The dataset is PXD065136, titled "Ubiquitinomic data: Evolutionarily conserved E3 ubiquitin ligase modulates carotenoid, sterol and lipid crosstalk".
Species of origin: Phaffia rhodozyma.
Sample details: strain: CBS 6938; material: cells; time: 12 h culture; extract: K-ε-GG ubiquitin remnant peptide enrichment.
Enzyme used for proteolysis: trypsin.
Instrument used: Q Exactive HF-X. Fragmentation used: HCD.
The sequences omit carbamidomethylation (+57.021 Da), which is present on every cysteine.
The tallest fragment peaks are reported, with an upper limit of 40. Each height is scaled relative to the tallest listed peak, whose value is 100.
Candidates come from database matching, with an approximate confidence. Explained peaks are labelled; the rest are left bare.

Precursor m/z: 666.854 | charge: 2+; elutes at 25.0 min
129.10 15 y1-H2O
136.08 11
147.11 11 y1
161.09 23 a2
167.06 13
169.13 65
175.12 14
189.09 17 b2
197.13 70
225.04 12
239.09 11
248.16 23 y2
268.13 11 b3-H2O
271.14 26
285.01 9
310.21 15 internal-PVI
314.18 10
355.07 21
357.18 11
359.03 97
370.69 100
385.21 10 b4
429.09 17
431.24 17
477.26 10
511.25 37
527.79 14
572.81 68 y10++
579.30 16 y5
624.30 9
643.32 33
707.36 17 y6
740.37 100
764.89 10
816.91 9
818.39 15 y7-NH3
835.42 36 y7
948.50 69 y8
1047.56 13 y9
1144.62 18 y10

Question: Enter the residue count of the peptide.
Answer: Its length is 12 residues.

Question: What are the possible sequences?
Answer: TSPVIQQTTETK
P(correct): 0.99